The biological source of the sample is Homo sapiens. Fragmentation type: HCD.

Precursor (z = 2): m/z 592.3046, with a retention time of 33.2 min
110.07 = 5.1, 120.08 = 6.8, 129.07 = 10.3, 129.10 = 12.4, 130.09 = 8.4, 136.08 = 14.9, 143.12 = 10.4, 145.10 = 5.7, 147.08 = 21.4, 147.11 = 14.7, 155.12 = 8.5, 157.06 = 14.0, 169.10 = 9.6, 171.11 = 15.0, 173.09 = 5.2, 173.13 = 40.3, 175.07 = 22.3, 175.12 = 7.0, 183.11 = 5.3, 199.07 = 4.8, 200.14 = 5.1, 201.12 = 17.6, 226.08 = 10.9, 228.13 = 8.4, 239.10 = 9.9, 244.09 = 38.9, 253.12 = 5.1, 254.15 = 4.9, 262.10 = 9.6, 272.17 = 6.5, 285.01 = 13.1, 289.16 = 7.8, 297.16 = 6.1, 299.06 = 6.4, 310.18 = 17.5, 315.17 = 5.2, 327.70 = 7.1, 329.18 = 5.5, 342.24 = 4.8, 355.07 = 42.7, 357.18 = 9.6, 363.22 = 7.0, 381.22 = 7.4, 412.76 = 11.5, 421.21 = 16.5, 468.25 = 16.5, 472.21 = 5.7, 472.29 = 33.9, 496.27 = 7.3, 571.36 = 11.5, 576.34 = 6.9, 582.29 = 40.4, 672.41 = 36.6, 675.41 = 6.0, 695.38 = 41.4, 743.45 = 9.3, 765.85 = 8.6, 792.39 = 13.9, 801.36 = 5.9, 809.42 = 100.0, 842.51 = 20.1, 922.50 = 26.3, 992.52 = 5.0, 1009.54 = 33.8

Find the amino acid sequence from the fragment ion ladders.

The neutral mass is 1182.595 Da for the 2+ precursor at m/z 592.3046.

y ions read from the C-terminal end; the starting point is water plus a proton (19.018):
y1 147.11: +128.09 = K
y2 310.18: +163.07 = Y
y3 381.22: +71.04 = A
y4 468.25: +87.03 = S
y5 582.29: +114.04 = N
y6 695.38: +113.09 = L/I
y7 809.42: +114.04 = N
y8 922.50: +113.08 = L/I
y9 1009.54: +87.04 = S
Whole peptide (MH+) minus the last y ion: 174.06 = maybe S + S

b ions in order from the N-terminus, measured from a proton (1.007):
b2 175.07: +174.06 = maybe S + S
b3 262.10: +87.03 = S

Sequence with mass gaps: (174.06 Da)SLNLNSAYK. Each L may be isoleucine.

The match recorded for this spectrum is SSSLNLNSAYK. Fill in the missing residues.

- SS: calculated 174.064, observed 174.06
Its calculated mass is 1182.588 Da, and the precursor gives 1182.595.

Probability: 99%
Peaks accounted for: 147.11 y1, 310.18 y2, 381.22 y3, 468.25 y4, 582.29 y5, 695.38 y6, 809.42 y7, 922.50 y8, 1009.54 y9, 175.07 b2, 262.10 b3, 129.10 y1-18, 130.09 y1-17, 792.39 y7-17, 992.52 y9-17, 496.27 y9-18^2, 157.06 b2-18, 244.09 b3-18, 357.18 b4-18, 472.21 b5-17, 147.08 a2, 173.13 int(SL-28), 183.11 int(SL-18), 200.14 int(LN-28), 201.12 int(SL), 228.13 int(LN), 297.16 int(SLN-18), 315.17 int(SLN), 136.08 immonium Y